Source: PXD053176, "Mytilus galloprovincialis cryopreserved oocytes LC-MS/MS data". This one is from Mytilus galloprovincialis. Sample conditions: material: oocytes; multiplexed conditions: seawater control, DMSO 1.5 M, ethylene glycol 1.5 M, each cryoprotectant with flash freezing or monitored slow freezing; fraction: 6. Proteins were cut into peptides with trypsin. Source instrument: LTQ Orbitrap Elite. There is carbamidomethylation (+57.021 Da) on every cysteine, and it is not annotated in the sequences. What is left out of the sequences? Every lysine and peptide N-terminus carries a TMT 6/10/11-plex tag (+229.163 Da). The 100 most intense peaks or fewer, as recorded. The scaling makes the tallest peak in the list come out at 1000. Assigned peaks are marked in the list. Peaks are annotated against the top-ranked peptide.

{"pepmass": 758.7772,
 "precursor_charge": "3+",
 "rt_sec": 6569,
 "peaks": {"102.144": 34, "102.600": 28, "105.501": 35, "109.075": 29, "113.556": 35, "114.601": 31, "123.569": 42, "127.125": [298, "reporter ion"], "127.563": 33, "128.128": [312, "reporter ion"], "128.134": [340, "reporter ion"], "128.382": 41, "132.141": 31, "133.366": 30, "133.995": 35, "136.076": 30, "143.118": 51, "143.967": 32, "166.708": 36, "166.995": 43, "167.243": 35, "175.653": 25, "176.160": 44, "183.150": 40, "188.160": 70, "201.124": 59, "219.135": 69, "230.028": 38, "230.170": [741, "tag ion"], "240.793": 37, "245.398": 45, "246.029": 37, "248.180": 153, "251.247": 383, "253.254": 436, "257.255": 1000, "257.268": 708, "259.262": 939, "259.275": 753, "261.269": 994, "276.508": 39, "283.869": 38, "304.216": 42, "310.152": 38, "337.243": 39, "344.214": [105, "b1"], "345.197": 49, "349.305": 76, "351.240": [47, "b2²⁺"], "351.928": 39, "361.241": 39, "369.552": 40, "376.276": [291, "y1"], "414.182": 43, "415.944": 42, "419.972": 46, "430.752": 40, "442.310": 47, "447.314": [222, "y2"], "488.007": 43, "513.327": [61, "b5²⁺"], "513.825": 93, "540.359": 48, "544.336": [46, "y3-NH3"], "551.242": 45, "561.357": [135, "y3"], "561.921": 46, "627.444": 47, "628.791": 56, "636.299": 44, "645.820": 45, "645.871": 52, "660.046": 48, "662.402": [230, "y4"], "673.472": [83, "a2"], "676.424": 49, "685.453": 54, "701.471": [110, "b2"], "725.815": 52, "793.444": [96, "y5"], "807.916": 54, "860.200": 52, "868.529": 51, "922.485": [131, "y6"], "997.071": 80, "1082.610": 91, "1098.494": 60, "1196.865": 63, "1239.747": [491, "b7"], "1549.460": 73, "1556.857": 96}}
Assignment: NKPINVDIEMTNAK (confidence 99%)
Error: +3.3 ppm; Intensity explained: 31%; Precursor neutral mass: 2273.310 Da; Residues whose order the peaks leave open: P3-N5, V6-D7